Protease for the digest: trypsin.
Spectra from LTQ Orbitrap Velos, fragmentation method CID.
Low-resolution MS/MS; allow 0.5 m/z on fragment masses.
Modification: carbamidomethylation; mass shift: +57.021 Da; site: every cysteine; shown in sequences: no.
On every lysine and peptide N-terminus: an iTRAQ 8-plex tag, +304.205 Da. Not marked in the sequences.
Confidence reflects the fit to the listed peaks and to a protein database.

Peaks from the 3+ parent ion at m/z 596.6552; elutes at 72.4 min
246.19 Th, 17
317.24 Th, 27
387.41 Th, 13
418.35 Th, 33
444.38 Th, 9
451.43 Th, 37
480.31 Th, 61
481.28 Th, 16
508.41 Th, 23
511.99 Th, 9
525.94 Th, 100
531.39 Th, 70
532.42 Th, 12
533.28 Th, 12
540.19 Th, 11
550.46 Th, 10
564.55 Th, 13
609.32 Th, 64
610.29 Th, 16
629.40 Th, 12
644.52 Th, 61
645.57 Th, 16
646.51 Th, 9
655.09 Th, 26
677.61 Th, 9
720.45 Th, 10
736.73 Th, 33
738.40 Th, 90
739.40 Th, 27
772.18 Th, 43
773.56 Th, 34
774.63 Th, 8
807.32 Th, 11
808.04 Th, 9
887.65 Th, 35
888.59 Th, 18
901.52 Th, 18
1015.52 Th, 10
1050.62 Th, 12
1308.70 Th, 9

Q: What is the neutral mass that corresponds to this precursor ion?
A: That works out to 1786.944 Da: (m/z − 1.00728) × 3.

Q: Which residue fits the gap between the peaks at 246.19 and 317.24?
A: Subtraction gives 71.05, which matches the residue mass of alanine (A) (71.04).

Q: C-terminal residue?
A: R (arginine).

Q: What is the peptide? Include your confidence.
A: LLLENYEEYAAR
Probability correct: 0.99

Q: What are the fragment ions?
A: 525.94 [b6++], 738.40 [y6], 531.39 [b2], 609.32 [y5], 644.52 [b3], 480.31 [y4], 772.18 [b10++], 451.43 [y7++], 887.65 [b5], 773.56 [b4], 736.73 [b9++], 418.35 [b1], 317.24 [y3], 739.40 [y6 13C], 655.09 [b8++], 508.41 [y8++], 888.59 [b5 13C], 901.52 [y7], 246.19 [y2], 645.57 [b3 13C], 610.29 [y5 13C], 481.28 [y4 13C], 387.41 [b4++], 629.40 [y10++], 1050.62 [b6], 532.42 [b2 13C], 807.32 [b11++], 1015.52 [y8], 444.38 [b5++], 1308.70 [b8], 774.63 [b4 13C]

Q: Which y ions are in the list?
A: y2, y3, y4, y5, y6, y7, y8 and y10.

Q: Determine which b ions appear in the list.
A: b1, b2, b3, b4, b5, b6, b8, b9, b10 and b11.

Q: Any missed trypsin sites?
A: No.

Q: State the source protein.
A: Ubiquitin-conjugating enzyme E2 S (Ube2s, B5DFI8, Rattus norvegicus), residues 136 to 147.